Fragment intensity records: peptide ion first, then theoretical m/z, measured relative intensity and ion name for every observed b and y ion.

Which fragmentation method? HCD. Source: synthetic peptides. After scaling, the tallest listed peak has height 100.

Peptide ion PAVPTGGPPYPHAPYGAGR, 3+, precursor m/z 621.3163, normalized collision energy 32
1497.723 [1] [y15] 1396.676 [3] [y14]
1339.654 [2] [y13] 1282.633 [3] [y12]
1185.580 [5] [y11] 1171.589 [1] [b12]
1088.527 [2] [y10] 937.478 [5] [b10]
925.464 [24] [y9] 847.426 [1] [y17^2+]
828.411 [9] [y8] 797.892 [56] [y16^2+]
749.365 [19] [y15^2+] 698.841 [11] [y14^2+]
691.352 [18] [y7] 670.331 [15] [y13^2+]
641.820 [24] [y12^2+] 620.315 [20] [y6]
593.294 [2] [y11^2+] 586.298 [13] [b12^2+]
580.309 [3] [b7] 544.767 [1] [y10^2+]
523.287 [5] [b6] 360.199 [4] [y4]
303.178 [8] [y3] 268.166 [24] [b3]
232.140 [12] [y2] 175.119 [26] [y1]
169.097 [100] [b2]

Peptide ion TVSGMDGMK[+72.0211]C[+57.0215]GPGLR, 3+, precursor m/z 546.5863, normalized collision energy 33
345.224 [4] [y3] 345.177 [10] [b4]
288.203 [28] [y2] 288.155 [96] [b3]
201.123 [51] [b2] 175.119 [100] [y1]

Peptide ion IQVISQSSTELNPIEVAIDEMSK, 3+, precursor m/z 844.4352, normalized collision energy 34
1458.751 [8] [y13] 1345.667 [17] [y12]
1231.624 [74] [y11] 1134.571 [14] [y10]
1073.547 [10] [b10] 1021.487 [55] [y9]
892.444 [41] [y8] 844.924 [13] [y15^2+]
793.376 [52] [y7] 756.425 [8] [b7]
722.339 [30] [y6] 669.393 [7] [b6]
616.316 [17] [y11^2+] 609.255 [27] [y5]
494.228 [19] [y4] 454.302 [19] [b4]
365.185 [13] [y3] 341.218 [76] [b3]
242.150 [100] [b2] 234.145 [11] [y2]
147.113 [13] [y1]

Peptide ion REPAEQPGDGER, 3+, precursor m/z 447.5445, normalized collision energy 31
865.416 [1] [b8] 758.343 [3] [y7]
711.342 [21] [b6] 630.284 [100] [y6]
583.283 [60] [b5] 533.231 [30] [y5]
476.210 [17] [y4] 454.241 [54] [b4]
383.204 [25] [b3] 361.183 [34] [y3]
356.175 [3] [b6^2+] 315.646 [45] [y6^2+]
304.162 [2] [y2] 292.145 [7] [b5^2+]
286.151 [20] [b2] 227.624 [6] [b4^2+]
192.106 [6] [b3^2+] 181.095 [3] [y3^2+]
175.119 [39] [y1]

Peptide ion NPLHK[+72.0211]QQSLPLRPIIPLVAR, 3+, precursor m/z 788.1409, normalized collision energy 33
1076.160 [14] [y18^2+] 1019.618 [100] [y17^2+]
951.088 [82] [y16^2+] 878.582 [13] [y8]
851.030 [41] [y15^2+] 790.421 [8] [b6]
787.001 [11] [y14^2+] 722.972 [8] [y13^2+]
662.362 [5] [b5] 622.914 [8] [y11^2+]
555.361 [5] [y5] 462.246 [8] [b4]
325.187 [14] [b3] 212.103 [10] [b2]
175.119 [25] [y1]

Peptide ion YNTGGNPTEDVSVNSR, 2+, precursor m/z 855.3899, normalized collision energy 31
1546.709 [1] [y15] 1535.661 [1] [b15]
1432.666 [8] [y14] 1331.619 [10] [y13]
1274.597 [7] [y12] 1217.576 [9] [y11]
1148.485 [1] [b11] 1103.533 [100] [y10]
1049.417 [1] [b10] 1006.480 [9] [y9]
934.390 [1] [b9] 905.432 [15] [y8]
776.390 [20] [y7] 773.858 [1] [y15^2+]
716.837 [4] [y14^2+] 704.300 [1] [b7]
661.363 [17] [y6] 609.291 [2] [y11^2+]
607.247 [7] [b6] 562.294 [35] [y5]
552.270 [16] [y10^2+] 503.744 [1] [y9^2+]
493.204 [7] [b5] 475.262 [7] [y4]
436.183 [1] [b4] 379.161 [9] [b3]
376.194 [16] [y3] 278.114 [25] [b2]
262.151 [6] [y2] 175.119 [12] [y1]

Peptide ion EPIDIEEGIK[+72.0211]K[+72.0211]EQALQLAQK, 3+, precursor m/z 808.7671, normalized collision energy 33
1428.806 [32] [y11] 1228.690 [75] [y10]
1196.604 [53] [b10] 1028.573 [87] [y9]
996.488 [74] [b9] 899.531 [67] [y8]
883.404 [42] [b8] 826.383 [29] [b7]
771.472 [100] [y7] 714.906 [30] [y11^2+]
700.435 [84] [y6] 697.340 [31] [b6]
587.351 [60] [y5] 568.298 [60] [b5]
459.293 [91] [y4] 346.208 [98] [y3]
294.179 [24] [y5^2+] 275.171 [71] [y2]
147.113 [97] [y1]

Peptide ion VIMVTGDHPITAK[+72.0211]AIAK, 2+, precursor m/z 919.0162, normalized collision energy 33
1624.873 [7] [y15] 1619.883 [8] [b15]
1506.798 [29] [b14] 1493.832 [9] [y14]
1435.761 [20] [b13] 1394.764 [30] [y13]
1293.716 [21] [y12] 1235.645 [16] [b12]
1164.608 [8] [b11] 1121.668 [20] [y10]
1063.560 [8] [b10] 984.609 [63] [y9]
869.482 [4] [y16^2+] 853.424 [23] [b8]
812.940 [15] [y15^2+] 774.472 [13] [y7]
747.420 [12] [y14^2+] 716.365 [5] [b7]
697.886 [11] [y13^2+] 673.424 [4] [y6]
602.387 [7] [y5] 544.316 [5] [b5]
443.269 [6] [b4] 402.271 [16] [y4]
344.200 [60] [b3] 331.234 [18] [y3]
218.150 [48] [y2] 213.160 [100] [b2]
147.113 [39] [y1]

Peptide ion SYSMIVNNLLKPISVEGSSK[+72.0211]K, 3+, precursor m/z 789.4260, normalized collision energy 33
1785.012 [1] [y16] 1685.943 [4] [y15]
1571.900 [2] [y14] 1457.857 [4] [y13]
1344.773 [15] [y12] 1231.689 [23] [y11]
1135.582 [1] [b10] 1103.594 [100] [y10]
1058.588 [29] [y19^2+] 1022.498 [1] [b9]
1015.072 [9] [y18^2+] 1006.542 [7] [y9]
949.552 [18] [y17^2+] 923.493 [1] [b17^2+]
893.457 [14] [y8] 893.009 [29] [y16^2+]
843.475 [17] [y15^2+] 806.425 [8] [y7]
786.454 [4] [y14^2+] 707.357 [16] [y6]
681.328 [2] [b6] 672.890 [1] [y12^2+]
616.348 [10] [y11^2+] 582.259 [2] [b5]
578.314 [22] [y5] 552.301 [7] [y10^2+]
521.293 [5] [y4] 469.175 [5] [b4]
434.261 [7] [y3] 347.229 [8] [y2]
338.135 [27] [b3] 251.103 [31] [b2]
147.113 [6] [y1]

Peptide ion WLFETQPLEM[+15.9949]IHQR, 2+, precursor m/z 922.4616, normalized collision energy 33
1544.753 [14] [y12] 1397.684 [17] [y11]
1268.642 [34] [y10] 1167.594 [16] [y9]
1039.535 [100] [y8] 700.356 [10] [y5]
553.320 [10] [y4] 520.271 [11] [y8^2+]
447.239 [19] [b3] 440.236 [27] [y3]
303.178 [21] [y2] 300.171 [79] [b2]
175.119 [49] [y1]

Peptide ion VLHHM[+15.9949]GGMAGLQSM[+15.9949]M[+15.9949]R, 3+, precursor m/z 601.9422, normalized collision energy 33
1007.455 [48] [b10] 950.434 [9] [b9]
879.396 [33] [b8] 854.386 [13] [y7]
748.356 [36] [b7] 684.280 [48] [y5]
634.313 [12] [b5] 556.222 [52] [y4]
504.231 [60] [b10^2+] 487.278 [9] [b4]
475.720 [32] [b9^2+] 469.190 [11] [y3]
440.202 [23] [b8^2+] 374.682 [100] [b7^2+]
350.219 [11] [b3] 322.154 [8] [y2]
175.119 [16] [y1]

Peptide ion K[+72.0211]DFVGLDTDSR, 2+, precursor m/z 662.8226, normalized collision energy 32
1124.522 [8] [y10] 1063.494 [3] [b9]
1009.495 [30] [y9] 948.467 [5] [b8]
862.427 [41] [y8] 847.420 [21] [b7]
763.358 [100] [y7] 706.337 [13] [y6]
593.253 [20] [y5] 562.287 [6] [b4]
478.226 [16] [y4] 463.219 [60] [b3]
377.178 [7] [y3] 316.150 [83] [b2]
262.151 [42] [y2] 175.119 [19] [y1]

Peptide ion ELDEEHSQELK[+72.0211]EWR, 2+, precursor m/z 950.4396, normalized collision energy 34
1542.718 [5] [y11] 1413.676 [12] [y10]
1284.633 [35] [y9] 1210.522 [6] [b10]
1147.574 [100] [y8] 1097.438 [6] [b9]
1060.542 [27] [y7] 968.396 [5] [b8]
932.484 [23] [y6] 885.918 [5] [y13^2+]
840.337 [9] [b7] 829.376 [10] [y12^2+]
803.441 [20] [y5] 771.863 [6] [y11^2+]
753.305 [12] [b6] 690.357 [9] [y4]
642.820 [32] [y9^2+] 490.241 [12] [y3]
361.198 [44] [y2] 243.134 [3] [b2]
175.119 [35] [y1]

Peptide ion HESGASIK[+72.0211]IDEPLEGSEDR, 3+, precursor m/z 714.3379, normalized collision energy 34
1259.575 [24] [y11] 1239.585 [18] [b11]
1146.491 [46] [y10] 1110.543 [10] [b10]
1031.464 [19] [y9] 995.516 [13] [b9]
902.421 [100] [y8] 882.432 [43] [b8]
805.369 [19] [y7] 692.285 [28] [y6]
682.315 [30] [b7] 668.823 [6] [b12^2+]
569.231 [19] [b6] 563.242 [43] [y5]
482.199 [15] [b5] 451.714 [19] [y8^2+]
441.719 [14] [b8^2+] 419.188 [6] [y3]
354.141 [10] [b3] 290.146 [11] [y2]
267.109 [15] [b2] 175.119 [44] [y1]